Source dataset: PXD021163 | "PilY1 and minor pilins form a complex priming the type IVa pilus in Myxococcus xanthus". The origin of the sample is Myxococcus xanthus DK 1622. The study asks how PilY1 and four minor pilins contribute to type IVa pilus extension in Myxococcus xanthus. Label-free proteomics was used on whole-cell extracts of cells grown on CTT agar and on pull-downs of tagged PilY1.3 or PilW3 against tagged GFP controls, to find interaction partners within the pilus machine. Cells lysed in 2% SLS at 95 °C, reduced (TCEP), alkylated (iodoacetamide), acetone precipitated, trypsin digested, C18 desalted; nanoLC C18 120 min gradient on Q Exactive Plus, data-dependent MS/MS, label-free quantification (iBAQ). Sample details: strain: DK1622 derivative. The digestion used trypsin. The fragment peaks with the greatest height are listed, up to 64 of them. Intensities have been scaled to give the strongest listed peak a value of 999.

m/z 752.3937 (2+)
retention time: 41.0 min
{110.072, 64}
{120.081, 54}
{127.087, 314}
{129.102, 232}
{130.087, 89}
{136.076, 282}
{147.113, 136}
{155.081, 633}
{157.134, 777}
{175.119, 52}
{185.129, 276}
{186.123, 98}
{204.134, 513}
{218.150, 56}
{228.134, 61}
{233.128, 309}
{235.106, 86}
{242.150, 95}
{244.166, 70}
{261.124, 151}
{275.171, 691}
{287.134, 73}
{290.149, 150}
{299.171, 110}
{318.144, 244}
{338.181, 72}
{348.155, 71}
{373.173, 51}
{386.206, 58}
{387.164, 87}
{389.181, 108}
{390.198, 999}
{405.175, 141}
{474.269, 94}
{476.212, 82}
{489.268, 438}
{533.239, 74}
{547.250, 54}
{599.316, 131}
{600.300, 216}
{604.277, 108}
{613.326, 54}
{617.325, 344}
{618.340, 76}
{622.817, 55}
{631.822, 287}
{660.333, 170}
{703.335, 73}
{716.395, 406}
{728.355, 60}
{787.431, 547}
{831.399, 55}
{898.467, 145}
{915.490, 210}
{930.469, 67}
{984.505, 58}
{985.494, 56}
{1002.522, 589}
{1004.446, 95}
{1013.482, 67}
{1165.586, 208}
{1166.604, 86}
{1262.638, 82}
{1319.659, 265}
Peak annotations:
147.113  y1
204.134  y2
275.171  y3
390.198  y4
489.268  y5
617.325  y6
716.395  y7
787.431  y8
915.490  y9
1002.522  y10
1165.586  y11
1262.638  y12
631.822  y12++
1319.659  y13
660.333  y13++
185.129  b2
242.150  b3
129.102  y1-H2O
130.087  y1-NH3
186.123  y2-H2O
373.173  y4-NH3
599.316  y6-H2O
600.300  y6-NH3
898.467  y9-NH3
984.505  y10-H2O
985.494  y10-NH3
622.817  y12-H2O++
157.134  a2
127.087  int. GP-CO
155.081  int. GP
228.134  int. VQ
233.128  int. PY-CO
261.124  int. PY
287.134  int. SQA
299.171  int. QAV
318.144  int. GPY
348.155  int. PYS
386.206  int. SQAV
405.175  int. GPYS
476.212  int. PYSQ
547.250  int. PYSQA
136.076  immonium Y
First choice: AIGPYSQAVQVDAGK
Probability: 99%
Mods: none | Molecular formula: C66H106N18O22 | Monoisotopic mass: 1502.7729 Da | Mass error: -0.0 ppm | Cleavages seen: 13 of 14 | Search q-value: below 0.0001 | Order taken from the database: A1-I2